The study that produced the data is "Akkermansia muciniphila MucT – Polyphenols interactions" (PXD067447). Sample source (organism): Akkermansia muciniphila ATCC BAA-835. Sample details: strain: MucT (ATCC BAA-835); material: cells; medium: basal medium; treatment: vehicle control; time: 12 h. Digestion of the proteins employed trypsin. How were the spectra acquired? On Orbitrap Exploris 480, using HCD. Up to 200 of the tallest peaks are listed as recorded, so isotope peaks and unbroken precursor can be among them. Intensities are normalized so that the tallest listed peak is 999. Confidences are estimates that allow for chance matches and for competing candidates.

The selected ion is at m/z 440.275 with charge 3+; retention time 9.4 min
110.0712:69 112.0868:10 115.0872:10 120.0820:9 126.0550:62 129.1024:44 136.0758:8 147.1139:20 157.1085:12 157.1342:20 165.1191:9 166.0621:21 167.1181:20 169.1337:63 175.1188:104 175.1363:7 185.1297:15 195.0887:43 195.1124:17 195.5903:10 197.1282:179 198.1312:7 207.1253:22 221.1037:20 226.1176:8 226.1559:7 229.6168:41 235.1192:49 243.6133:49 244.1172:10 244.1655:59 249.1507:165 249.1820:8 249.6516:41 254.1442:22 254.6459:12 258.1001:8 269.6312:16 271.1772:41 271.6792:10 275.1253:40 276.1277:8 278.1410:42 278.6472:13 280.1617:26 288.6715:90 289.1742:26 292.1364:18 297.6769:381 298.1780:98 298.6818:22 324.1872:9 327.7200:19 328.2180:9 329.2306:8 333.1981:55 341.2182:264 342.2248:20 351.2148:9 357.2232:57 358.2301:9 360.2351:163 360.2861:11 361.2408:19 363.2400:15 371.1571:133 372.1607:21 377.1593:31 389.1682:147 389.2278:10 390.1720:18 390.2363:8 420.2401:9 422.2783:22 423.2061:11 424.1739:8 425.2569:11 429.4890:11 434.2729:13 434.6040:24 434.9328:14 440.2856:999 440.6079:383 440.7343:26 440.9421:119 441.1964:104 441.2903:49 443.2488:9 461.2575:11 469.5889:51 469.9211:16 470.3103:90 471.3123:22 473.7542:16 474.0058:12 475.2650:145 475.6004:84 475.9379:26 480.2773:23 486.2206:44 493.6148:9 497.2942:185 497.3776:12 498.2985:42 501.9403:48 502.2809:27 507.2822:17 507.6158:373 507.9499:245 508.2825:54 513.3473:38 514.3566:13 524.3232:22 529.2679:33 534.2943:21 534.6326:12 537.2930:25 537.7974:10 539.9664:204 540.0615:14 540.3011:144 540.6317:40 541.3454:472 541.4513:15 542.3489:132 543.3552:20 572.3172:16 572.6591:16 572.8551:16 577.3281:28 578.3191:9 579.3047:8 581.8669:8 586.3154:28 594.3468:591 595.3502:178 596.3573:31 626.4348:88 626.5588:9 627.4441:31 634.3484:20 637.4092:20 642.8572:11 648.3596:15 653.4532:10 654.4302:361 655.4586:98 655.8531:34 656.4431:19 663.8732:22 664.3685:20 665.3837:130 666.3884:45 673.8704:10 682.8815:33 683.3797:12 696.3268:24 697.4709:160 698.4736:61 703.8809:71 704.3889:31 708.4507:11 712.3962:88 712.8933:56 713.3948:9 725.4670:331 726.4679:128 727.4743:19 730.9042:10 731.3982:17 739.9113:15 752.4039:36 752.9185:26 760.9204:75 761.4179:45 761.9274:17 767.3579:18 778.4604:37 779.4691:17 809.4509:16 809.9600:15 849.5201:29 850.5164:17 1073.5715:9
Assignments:
m/z 594.35: y5
m/z 541.35: b5
m/z 297.68: y5^2
m/z 654.43: b6
m/z 725.47: b7
m/z 497.29: y4
m/z 595.35: y5+i
m/z 249.15: y4^2
m/z 360.24: y3
m/z 697.47: a7
m/z 542.35: b5+i
m/z 665.38: y6
m/z 726.47: b7+i
m/z 175.12: y1
m/z 298.18: y5^2+i
m/z 470.31: b4
m/z 626.43: a6
m/z 110.07: imm H
m/z 698.47: a7+i
m/z 357.22: b3
m/z 333.20: y6^2
m/z 235.12: internal-PH
m/z 666.39: y6+i
m/z 195.09: internal-HG
m/z 498.30: y4+i
m/z 271.18: b5^2
m/z 249.65: y4^2+i
m/z 513.35: a5
m/z 778.46: y7
m/z 627.44: a6+i
m/z 596.36: y5+2i
m/z 207.13: internal-PH-CO
m/z 471.31: b4+i
m/z 524.32: b5-NH3
m/z 298.68: y5^2+2i
m/z 157.13: internal-IA-CO
m/z 342.22: y3-H2O
m/z 543.36: b5+2i
m/z 637.41: b6-NH3
m/z 727.47: b7+2i
m/z 327.72: b6^2
m/z 361.24: y3+i
m/z 779.47: y7+i
m/z 572.86: b11^2
m/z 185.13: internal-IA
m/z 363.24: b7^2
m/z 648.36: y6-NH3
m/z 434.27: precursor-H2O^3
m/z 157.11: y1-H2O
m/z 425.26: y8^2
m/z 271.68: b5^2+i
m/z 112.09: imm R-NH3
m/z 358.23: b3+i
m/z 329.23: a3
Suggested sequence: RTVIALAPHGKR (prob. 0.99)
Chemical formula: C58H103N21O14 | Theoretical neutral mass: 1317.7993 Da | Matched intensity: 43% | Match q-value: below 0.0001 | Order not shown by the fragments: R1-V3, G10-K11